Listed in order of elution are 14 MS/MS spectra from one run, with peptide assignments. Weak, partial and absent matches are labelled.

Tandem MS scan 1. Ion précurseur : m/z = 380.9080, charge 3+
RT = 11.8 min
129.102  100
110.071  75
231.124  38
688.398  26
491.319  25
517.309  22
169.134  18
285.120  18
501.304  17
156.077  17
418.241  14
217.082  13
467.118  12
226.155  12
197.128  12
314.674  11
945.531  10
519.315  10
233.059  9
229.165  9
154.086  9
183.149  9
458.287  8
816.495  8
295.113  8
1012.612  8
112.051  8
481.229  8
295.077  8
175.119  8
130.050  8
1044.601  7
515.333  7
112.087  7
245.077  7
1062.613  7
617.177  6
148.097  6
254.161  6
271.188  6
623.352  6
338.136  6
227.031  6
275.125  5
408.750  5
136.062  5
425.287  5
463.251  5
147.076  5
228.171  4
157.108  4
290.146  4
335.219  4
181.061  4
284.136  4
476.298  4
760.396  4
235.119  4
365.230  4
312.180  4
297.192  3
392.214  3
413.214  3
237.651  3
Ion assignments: [(226.155, "b2"), (392.214, "y4"), (408.750, "y8²⁺"), (458.287, "y9²⁺"), (463.251, "y5"), (688.398, "y7"), (816.495, "y8"), (1012.612, "y10")]
Candidate: KPVKPKAKSSA
Estimated confidence: 90%
Alternative assignments: nothing close
Error: -0.4 ppm
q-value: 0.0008
Order taken from the database: P5-K6, K8-A11

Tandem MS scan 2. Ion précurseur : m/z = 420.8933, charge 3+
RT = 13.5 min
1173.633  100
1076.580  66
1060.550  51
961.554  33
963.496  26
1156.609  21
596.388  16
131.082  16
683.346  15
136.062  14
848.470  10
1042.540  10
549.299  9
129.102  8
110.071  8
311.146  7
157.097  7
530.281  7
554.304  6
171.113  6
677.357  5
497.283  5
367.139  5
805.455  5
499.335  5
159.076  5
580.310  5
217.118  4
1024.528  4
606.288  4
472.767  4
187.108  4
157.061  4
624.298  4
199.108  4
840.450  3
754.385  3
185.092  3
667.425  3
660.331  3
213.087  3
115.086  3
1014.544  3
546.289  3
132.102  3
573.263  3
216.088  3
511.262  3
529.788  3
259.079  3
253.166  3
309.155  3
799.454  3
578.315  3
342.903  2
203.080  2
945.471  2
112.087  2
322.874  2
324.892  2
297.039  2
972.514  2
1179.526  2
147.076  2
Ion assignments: [(112.087, "imm. R-NH3"), (132.102, "y1"), (157.097, "a2"), (185.092, "b2"), (213.087, "internal PD"), (472.767, "y8-NH3²⁺"), (497.283, "internal PDRK"), (529.788, "y9-H2O²⁺"), (530.281, "y9-NH3²⁺"), (549.299, "y5"), (578.315, "y10-H2O²⁺"), (660.331, "y6-NH3"), (677.357, "y6"), (805.455, "y7"), (961.554, "y8"), (1014.544, "a9"), (1024.528, "b9-H2O"), (1042.540, "b9"), (1076.580, "y9"), (1156.609, "y10-NH3"), (1173.633, "y10")]
Candidate: SPDRKQSRSSL
Estimated confidence: 99%
Alternative assignments: nothing close
Error: -0.1 ppm
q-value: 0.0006
Order taken from the database: S7-S9

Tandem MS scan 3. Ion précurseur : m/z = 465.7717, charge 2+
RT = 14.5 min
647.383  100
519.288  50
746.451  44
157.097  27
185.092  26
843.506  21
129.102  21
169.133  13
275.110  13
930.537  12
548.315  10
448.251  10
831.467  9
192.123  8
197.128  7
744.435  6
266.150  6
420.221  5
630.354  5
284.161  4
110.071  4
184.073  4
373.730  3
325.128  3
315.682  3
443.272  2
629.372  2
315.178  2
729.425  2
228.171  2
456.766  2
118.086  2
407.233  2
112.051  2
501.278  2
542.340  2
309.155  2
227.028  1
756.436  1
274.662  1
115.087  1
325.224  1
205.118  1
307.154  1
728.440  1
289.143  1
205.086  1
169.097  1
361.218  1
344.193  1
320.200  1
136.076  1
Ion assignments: [(118.086, "y1"), (157.097, "a2"), (169.133, "internal PV-CO"), (185.092, "b2"), (197.128, "internal PV"), (205.118, "y2"), (228.171, "internal VK"), (266.150, "b3-H2O"), (284.161, "b3"), (315.178, "internal ASR"), (315.682, "y6-NH3²⁺"), (325.224, "internal PVK"), (344.193, "y3-NH3"), (361.218, "y3"), (373.730, "y7²⁺"), (407.233, "b8²⁺"), (443.272, "internal KASR"), (448.251, "y4"), (456.766, "precursor-H2O²⁺"), (501.278, "y5-H2O"), (519.288, "y5"), (629.372, "y6-H2O"), (630.354, "y6-NH3"), (647.383, "y6"), (728.440, "y7-H2O"), (729.425, "y7-NH3"), (746.451, "y7"), (843.506, "y8"), (930.537, "precursor")]
Candidate: SPVKASRSV
Estimated confidence: 99%
Alternative assignments: nothing close
Error: -0.6 ppm
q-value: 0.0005
Order taken from the database: none

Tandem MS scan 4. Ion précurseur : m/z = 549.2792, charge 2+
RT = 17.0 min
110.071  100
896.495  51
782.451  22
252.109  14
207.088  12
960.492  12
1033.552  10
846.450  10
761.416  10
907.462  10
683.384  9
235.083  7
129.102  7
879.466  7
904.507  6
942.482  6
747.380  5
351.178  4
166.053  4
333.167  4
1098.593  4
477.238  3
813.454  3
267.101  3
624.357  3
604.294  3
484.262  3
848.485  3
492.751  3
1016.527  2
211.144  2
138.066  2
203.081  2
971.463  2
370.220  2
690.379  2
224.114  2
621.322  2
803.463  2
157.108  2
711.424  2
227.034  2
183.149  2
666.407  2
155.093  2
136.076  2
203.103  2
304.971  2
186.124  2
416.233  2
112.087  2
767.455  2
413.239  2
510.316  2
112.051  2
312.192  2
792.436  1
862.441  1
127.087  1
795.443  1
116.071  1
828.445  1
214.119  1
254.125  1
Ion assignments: [(110.071, "imm. H"), (112.087, "imm. R-NH3"), (166.053, "y1"), (183.149, "internal PL-CO"), (186.124, "internal NV-CO"), (203.103, "y2-CH4SO"), (211.144, "internal PL"), (214.119, "internal NV"), (224.114, "a2"), (235.083, "b2-NH3"), (252.109, "b2"), (267.101, "y2"), (312.192, "internal PLT"), (333.167, "b3-H2O"), (351.178, "b3"), (370.220, "internal VNR"), (413.239, "y4-CH4SO"), (416.233, "b7²⁺"), (477.238, "y4"), (484.262, "internal NVNR"), (604.294, "b5-NH3"), (621.322, "b5"), (683.384, "y6-CH4SO"), (747.380, "y6"), (782.451, "y7-CH4SO"), (813.454, "b7-H2O"), (828.445, "y7-H2O"), (846.450, "y7"), (896.495, "y8-CH4SO"), (942.482, "y8-H2O"), (960.492, "y8")]
Candidate: HNVNRPLTM(+15.99)
Estimated confidence: 99%
Alternative assignments: nothing close
Error: -0.8 ppm
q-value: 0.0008
Order taken from the database: N4-R5, P6-L7

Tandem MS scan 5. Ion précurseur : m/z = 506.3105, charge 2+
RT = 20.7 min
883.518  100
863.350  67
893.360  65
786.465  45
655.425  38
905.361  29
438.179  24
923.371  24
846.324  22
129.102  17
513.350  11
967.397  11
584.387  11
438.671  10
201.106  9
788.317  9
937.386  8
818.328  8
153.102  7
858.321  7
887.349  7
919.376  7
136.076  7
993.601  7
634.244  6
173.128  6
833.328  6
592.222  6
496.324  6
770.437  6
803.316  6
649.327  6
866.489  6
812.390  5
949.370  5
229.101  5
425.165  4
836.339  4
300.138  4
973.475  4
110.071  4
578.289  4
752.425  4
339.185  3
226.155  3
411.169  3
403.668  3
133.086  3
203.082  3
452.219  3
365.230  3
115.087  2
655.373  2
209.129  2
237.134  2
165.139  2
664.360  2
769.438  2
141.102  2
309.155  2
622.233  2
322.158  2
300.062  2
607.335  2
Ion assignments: [(209.129, "b2-NH3"), (226.155, "b2"), (300.138, "internal PMA"), (339.185, "b3-H2O"), (496.324, "y4-NH3"), (513.350, "y4"), (584.387, "y5"), (655.425, "y6"), (752.425, "b7"), (769.438, "y7-NH3"), (786.465, "y7"), (866.489, "y8-NH3"), (883.518, "y8")]
Candidate: KPMAAPRKL
Estimated confidence: 99%
Alternative assignments: nothing close
Error: +0.5 ppm
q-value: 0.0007
Order taken from the database: P6-R7, K8-L9

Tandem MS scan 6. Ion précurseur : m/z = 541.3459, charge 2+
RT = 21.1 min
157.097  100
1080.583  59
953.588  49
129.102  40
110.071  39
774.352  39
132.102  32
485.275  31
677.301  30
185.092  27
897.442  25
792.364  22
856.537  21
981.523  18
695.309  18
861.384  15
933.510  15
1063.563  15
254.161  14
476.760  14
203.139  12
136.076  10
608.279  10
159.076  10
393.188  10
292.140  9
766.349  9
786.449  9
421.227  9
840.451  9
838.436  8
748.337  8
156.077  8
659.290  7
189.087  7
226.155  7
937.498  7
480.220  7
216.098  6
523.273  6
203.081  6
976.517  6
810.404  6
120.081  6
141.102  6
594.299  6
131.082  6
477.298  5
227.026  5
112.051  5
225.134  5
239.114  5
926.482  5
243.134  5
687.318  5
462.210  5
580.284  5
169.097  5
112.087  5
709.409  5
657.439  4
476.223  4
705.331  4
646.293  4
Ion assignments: [(112.087, "imm. R-NH3"), (132.102, "y1"), (226.155, "b2"), (477.298, "y8²⁺"), (657.439, "y5"), (856.537, "y7"), (953.588, "y8")]
Candidate: KPAQQLRKL
Estimated confidence: 90%
Alternative assignments: nothing close
Error: +0.4 ppm
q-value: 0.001
Order taken from the database: A3-Q4, Q5-K8

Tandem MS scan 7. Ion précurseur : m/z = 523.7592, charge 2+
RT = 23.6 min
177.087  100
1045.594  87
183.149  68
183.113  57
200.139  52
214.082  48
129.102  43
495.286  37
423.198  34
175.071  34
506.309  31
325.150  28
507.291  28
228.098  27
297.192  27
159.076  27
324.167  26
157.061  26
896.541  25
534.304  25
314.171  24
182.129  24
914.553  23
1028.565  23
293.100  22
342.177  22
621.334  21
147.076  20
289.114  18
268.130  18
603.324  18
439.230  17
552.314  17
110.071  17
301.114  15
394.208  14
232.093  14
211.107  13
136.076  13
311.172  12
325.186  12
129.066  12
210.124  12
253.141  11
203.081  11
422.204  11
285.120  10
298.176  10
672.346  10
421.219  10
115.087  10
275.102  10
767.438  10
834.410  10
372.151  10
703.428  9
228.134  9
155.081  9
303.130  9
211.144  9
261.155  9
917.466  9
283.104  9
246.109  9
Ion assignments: [(159.076, "y2-H2O"), (177.087, "y2"), (200.139, "a2"), (210.124, "b2-H2O"), (211.107, "b2-NH3"), (214.082, "internal SSG-H2O"), (228.134, "b2"), (232.093, "internal SSG"), (246.109, "y3-H2O"), (268.130, "b3-NH3"), (298.176, "internal PIS"), (303.130, "y4-H2O"), (311.172, "internal VGGP"), (324.167, "b4-H2O"), (325.150, "b4-NH3"), (325.186, "internal GGPI"), (342.177, "b4"), (421.219, "b5-H2O"), (422.204, "b5-NH3"), (439.230, "b5"), (534.304, "b6-H2O"), (552.314, "b6"), (621.334, "b7-H2O")]
Candidate: QVGGPISSGSSA
Estimated confidence: 90%
Alternative assignments: nothing close
Error: -0.1 ppm
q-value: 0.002
Order taken from the database: Q1-V2, S7-S10, S11-A12

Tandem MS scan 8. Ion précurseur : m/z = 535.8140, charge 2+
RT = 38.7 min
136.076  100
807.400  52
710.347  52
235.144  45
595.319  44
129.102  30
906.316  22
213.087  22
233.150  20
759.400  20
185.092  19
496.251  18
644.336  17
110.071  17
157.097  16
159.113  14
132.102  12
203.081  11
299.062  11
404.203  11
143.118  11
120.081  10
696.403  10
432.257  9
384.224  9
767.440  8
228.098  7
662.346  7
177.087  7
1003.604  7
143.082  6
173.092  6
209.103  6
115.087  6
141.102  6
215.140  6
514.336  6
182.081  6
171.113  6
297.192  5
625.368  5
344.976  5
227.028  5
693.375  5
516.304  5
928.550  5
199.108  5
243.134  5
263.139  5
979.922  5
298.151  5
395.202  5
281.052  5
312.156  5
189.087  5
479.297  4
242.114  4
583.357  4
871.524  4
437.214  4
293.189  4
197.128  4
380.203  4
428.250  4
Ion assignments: [(132.102, "y1"), (157.097, "a2"), (185.092, "b2"), (215.140, "y2-H2O"), (233.150, "y2"), (384.224, "b4"), (428.250, "y5-H2O"), (479.297, "b5-H2O"), (625.368, "b6"), (696.403, "b7"), (767.440, "b8")]
Candidate: SPAKLQAAATL
Estimated confidence: 90%
Alternative assignments: nothing close
Error: +0.3 ppm
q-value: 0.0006
Order taken from the database: S1-P2, A3-K4, L5-Q6

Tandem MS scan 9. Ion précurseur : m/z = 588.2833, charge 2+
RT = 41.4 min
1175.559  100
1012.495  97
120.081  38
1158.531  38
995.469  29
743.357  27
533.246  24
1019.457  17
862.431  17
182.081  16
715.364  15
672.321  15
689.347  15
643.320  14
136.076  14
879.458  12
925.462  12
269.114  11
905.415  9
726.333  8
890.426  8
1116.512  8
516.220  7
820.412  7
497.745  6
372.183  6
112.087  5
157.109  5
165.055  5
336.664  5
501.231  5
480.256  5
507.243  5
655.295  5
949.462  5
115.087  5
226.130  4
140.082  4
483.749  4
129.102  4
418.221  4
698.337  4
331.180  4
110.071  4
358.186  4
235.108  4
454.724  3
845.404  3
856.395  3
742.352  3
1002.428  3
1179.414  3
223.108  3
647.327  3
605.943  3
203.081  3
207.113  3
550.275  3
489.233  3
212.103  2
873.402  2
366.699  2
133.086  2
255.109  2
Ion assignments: [(112.087, "imm. R-NH3"), (120.081, "imm. F"), (136.076, "imm. Y"), (182.081, "y1"), (269.114, "y2"), (336.664, "b5-NH3²⁺"), (372.183, "b6-NH3²⁺"), (418.221, "b3"), (489.233, "b8-NH3²⁺"), (497.745, "b8²⁺"), (501.231, "y8-H2O²⁺"), (516.220, "b4-NH3"), (533.246, "b4"), (643.320, "y5"), (672.321, "b5-NH3"), (689.347, "b5"), (743.357, "b6-NH3"), (890.426, "b7-NH3"), (905.415, "y7"), (1002.428, "y8-NH3"), (1019.457, "y8"), (1175.559, "precursor")]
Candidate: RNFDRAFSY
Estimated confidence: 99%
Alternative assignments: nothing close
Error: +0.1 ppm
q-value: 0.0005
Order taken from the database: A6-F7

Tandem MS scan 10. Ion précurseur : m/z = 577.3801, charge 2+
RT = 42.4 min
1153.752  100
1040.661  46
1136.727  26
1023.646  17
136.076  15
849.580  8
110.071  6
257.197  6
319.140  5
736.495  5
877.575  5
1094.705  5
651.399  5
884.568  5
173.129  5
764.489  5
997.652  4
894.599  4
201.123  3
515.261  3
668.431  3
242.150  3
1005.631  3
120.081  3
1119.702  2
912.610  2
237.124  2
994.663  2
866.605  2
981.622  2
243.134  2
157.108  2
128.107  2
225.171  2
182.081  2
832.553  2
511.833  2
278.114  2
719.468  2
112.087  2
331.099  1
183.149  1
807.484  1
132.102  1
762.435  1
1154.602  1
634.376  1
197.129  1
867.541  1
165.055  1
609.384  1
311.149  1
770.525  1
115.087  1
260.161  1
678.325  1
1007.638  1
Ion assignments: none
Candidate: no reliable match

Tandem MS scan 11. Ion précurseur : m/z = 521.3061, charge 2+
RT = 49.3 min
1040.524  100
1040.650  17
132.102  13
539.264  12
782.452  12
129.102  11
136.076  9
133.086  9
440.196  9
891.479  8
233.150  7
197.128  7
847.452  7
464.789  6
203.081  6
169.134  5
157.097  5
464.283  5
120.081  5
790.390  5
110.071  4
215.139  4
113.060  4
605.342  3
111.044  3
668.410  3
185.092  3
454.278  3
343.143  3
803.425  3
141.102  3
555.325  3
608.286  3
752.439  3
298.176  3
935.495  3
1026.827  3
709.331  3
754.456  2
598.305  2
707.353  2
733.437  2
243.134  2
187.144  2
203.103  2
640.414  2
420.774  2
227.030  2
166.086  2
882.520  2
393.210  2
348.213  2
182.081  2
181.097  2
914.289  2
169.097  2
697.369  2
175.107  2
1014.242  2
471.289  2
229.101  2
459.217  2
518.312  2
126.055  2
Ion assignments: [(132.102, "y1"), (157.097, "a2"), (185.092, "b2"), (243.134, "y2-NH3"), (298.176, "b3"), (454.278, "b4"), (555.325, "b5"), (640.414, "a6"), (668.410, "b6"), (754.456, "a7"), (782.452, "b7")]
Candidate: SPLRTLNQL
Estimated confidence: 90%
Alternative assignments: nothing close
Error: -0.2 ppm
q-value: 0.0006
Order taken from the database: S1-P2

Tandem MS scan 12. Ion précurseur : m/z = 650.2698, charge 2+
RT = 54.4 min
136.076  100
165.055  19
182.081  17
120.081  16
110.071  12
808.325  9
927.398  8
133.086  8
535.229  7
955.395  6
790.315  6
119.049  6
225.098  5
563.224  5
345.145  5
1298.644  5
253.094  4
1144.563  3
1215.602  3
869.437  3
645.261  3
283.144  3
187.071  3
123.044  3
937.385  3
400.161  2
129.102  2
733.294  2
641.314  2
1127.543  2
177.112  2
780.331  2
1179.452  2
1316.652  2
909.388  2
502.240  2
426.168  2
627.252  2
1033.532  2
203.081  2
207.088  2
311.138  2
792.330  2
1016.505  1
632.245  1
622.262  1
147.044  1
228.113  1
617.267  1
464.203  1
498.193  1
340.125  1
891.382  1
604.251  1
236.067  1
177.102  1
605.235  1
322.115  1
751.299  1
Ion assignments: [(110.071, "imm. H"), (120.081, "imm. F"), (136.076, "imm. Y"), (182.081, "y1"), (207.088, "internal HS-H2O"), (225.098, "internal HS"), (253.094, "internal DH"), (283.144, "a2"), (311.138, "b2"), (322.115, "internal DHS-H2O"), (340.125, "internal DHS"), (345.145, "y2"), (400.161, "internal FDH"), (426.168, "b3"), (535.229, "a4"), (563.224, "b4"), (632.245, "b5-H2O"), (733.294, "b6-H2O"), (751.299, "b6"), (780.331, "a7"), (790.315, "b7-H2O"), (808.325, "b7"), (927.398, "a8"), (937.385, "b8-H2O"), (955.395, "b8")]
Candidate: YFDHSTGFYY
Estimated confidence: 99%
Alternative assignments: nothing close
Error: +0.5 ppm
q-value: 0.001
Order taken from the database: Y1-F2, S5-T6

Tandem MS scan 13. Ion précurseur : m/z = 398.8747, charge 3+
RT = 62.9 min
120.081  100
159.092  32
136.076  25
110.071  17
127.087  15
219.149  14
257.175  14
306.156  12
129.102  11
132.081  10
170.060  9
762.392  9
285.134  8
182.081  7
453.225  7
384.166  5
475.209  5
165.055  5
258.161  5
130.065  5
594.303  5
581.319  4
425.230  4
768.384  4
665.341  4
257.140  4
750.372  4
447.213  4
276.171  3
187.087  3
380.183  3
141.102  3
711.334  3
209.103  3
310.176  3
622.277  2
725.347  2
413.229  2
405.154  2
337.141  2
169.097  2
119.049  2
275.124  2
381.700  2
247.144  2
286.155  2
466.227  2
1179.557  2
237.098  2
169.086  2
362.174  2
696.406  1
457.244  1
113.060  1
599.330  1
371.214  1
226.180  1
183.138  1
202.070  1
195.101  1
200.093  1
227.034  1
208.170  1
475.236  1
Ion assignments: [(110.071, "imm. H"), (120.081, "imm. F"), (136.076, "imm. Y"), (141.102, "internal PA-CO"), (159.092, "imm. W"), (169.097, "internal PA"), (182.081, "y1"), (209.103, "internal AH"), (219.149, "a2"), (247.144, "b2"), (257.140, "internal HF-CO"), (258.161, "internal VW-CO"), (276.171, "internal FK"), (285.134, "internal HF"), (286.155, "internal VW"), (306.156, "internal PAH"), (310.176, "y2"), (381.700, "y6²⁺"), (413.229, "internal HFK"), (453.225, "internal PAHF"), (457.244, "y3"), (466.227, "y7-NH3²⁺"), (581.319, "internal PAHFK"), (594.303, "y4"), (665.341, "y5"), (762.392, "y6")]
Candidate: FVWPAHFKY
Estimated confidence: 99%
Alternative assignments: nothing close
Error: +0.1 ppm
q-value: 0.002
Order taken from the database: F1-V2

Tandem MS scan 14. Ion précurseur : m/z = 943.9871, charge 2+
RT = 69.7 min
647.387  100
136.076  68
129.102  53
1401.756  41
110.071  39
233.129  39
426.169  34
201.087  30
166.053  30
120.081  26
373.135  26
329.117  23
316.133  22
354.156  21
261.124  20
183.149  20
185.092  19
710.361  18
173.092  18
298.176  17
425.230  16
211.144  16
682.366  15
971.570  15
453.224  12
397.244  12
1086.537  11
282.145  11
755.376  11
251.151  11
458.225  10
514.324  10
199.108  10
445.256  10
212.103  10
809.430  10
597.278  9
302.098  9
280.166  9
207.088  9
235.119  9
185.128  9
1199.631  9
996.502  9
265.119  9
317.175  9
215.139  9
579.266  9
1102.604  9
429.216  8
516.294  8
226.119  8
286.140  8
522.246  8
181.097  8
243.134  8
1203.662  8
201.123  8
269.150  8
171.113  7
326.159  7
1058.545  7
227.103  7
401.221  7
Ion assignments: [(110.071, "imm. H"), (173.092, "a2"), (185.128, "y2-H2O"), (201.087, "b2"), (212.103, "internal GGP"), (286.140, "internal GDL"), (302.098, "internal EGD"), (373.135, "b4"), (445.256, "internal LPPH"), (516.294, "internal PPHLA"), (647.387, "y6"), (971.570, "y10"), (1102.604, "y11"), (1203.662, "y12"), (1401.756, "y14")]
Candidate: AEGDLPTTMGGPLPPHLAL
Estimated confidence: 90%
Alternative assignments: nothing close
Error: -0.6 ppm
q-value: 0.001
Order taken from the database: A1-E2, G3-D4, P6-T7, G10-L13, P14-L19

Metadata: Taxonomy: Homo sapiens. Recorded for this sample: material: lung tumor tissue; clinical group: non-small cell lung carcinoma; extract: MHC class I immunoprecipitation (W6/32), eluted peptides. Enzyme: none (no digestion step). Which instrument? orbitrap.